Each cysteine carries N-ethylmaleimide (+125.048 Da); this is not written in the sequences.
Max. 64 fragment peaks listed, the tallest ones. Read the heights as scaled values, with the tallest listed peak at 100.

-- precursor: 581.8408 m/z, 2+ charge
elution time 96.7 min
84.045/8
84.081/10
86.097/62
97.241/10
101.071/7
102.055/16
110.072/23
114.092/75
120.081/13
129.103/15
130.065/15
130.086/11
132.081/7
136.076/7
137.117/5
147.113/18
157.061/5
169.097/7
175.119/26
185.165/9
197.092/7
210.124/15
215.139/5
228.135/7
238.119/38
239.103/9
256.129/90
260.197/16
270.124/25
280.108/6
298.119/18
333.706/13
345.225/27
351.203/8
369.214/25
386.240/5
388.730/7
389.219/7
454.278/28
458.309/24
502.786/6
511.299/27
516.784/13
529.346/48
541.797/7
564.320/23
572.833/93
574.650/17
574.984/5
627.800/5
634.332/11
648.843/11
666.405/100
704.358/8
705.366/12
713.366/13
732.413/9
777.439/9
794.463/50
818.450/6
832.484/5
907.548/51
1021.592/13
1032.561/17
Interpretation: (+42.01)-VNLQHALGLR (likely)
Observed mass: 1161.667 Da
Ion assignments: 175.119 = y1, 345.225 = y3, 458.309 = y4, 529.346 = y5, 666.405 = y6, 333.706 = y6^2, 794.463 = y7, 907.548 = y8, 454.278 = y8^2, 1021.592 = y9, 511.299 = y9^2, 256.129 = b2, 369.214 = b3, 634.332 = b5, 705.366 = b6, 818.450 = b7, 777.439 = y7-NH3, 389.219 = y7-NH3^2, 502.786 = y9-NH3^2, 238.119 = b2-H2O, 239.103 = b2-NH3, 351.203 = b3-H2O, 114.092 = a1, 228.135 = a2, 572.833 = p-H2O^2, 84.045 = immonium Q-NH3, 86.097 = immonium L/I, 101.071 = immonium Q, 110.072 = immonium H

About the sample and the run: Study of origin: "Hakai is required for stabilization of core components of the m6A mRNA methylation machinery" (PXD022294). Organism: Drosophila melanogaster. Experimental condition: strain: S2R+; material: cells; silac mix: Hakai knockdown (heavy) vs lacZ control knockdown (light), forward. The protease used was trypsin. Precursors were fragmented using HCD; instrument: Q Exactive Plus.